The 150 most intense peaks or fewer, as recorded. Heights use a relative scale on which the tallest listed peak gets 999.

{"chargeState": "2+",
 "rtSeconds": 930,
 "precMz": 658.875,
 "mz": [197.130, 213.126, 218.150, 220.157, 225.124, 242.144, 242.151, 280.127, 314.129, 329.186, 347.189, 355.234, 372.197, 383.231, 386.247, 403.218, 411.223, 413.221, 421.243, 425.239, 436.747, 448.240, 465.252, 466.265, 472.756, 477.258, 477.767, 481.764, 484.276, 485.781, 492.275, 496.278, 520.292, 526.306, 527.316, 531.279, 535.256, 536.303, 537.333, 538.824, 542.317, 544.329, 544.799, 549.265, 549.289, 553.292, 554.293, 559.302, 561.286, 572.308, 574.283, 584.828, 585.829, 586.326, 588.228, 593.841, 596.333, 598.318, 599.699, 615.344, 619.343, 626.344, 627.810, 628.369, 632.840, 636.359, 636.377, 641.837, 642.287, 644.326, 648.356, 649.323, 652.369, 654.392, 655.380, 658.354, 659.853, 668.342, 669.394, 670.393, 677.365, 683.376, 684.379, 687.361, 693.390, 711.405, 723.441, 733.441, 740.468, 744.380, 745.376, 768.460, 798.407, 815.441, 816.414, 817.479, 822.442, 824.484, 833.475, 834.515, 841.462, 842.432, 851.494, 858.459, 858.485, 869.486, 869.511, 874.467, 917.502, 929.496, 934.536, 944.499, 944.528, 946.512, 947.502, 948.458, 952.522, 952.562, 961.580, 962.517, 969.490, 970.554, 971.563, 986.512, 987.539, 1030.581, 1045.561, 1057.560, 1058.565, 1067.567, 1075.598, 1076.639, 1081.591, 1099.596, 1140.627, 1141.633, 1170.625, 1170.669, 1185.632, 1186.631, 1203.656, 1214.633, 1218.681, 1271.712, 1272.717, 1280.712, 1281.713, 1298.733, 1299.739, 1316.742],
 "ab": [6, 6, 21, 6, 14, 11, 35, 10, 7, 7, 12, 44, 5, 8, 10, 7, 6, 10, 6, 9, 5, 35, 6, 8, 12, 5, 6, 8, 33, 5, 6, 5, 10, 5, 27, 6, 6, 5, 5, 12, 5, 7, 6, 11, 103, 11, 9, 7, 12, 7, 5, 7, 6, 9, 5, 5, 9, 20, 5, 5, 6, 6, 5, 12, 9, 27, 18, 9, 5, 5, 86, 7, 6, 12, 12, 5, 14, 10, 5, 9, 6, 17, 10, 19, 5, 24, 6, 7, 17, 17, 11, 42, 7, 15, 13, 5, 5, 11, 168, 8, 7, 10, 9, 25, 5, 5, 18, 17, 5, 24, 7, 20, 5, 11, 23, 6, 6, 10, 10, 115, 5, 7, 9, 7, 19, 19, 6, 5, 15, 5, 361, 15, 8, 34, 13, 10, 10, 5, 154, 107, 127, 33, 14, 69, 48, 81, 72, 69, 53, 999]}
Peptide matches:
#1 LQLEK[Carbamidomethyl]VTTEAK (good, 90%)
PTMs: carbamidomethylation on K5
Chemical formula: C57H101N15O20
Calculated monoisotopic mass: 1315.7347 Da
Matched intensity: 59%
Cleavages seen: 10 of 10
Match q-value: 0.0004
Fragment ions:
m/z 218.150: y2
m/z 225.124: b2-NH3
m/z 242.151: b2
m/z 329.186: y3-H2O
m/z 347.189: y3
m/z 355.234: b3
m/z 448.240: y4
m/z 466.265: b4-H2O
m/z 472.756: y8-H2O^2
m/z 481.764: y8^2
m/z 484.276: b4
m/z 485.781: b8^2
m/z 527.316: int. LEK[Carbamidomethyl]V
m/z 531.279: y5-H2O
m/z 549.289: y5
m/z 648.356: y6
m/z 652.369: b5-NH3
m/z 669.394: b5
m/z 740.468: a6
m/z 768.460: b6
m/z 833.475: y7
m/z 851.494: b7-H2O
m/z 869.511: b7
m/z 944.499: y8-H2O
m/z 962.517: y8
m/z 970.554: b8
m/z 1058.565: y9-NH3
m/z 1075.598: y9
m/z 1081.591: b9-H2O
m/z 1099.596: b9
m/z 1170.625: b10
m/z 1203.656: y10
m/z 1316.742: precursor

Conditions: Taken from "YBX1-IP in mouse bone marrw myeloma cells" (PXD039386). Taxonomy: Mus musculus. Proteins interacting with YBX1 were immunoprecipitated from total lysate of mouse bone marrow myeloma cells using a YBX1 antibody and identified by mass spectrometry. Experimental condition: material: bone marrow myeloma cells; treatment: immunoprecipitation with anti-YBX1 antibody; extract: YBX1 immunoprecipitate, in-gel trypsin digest. Proteolytic enzyme: trypsin. The instrument in this experiment was Q Exactive HF; ions were fragmented by CID.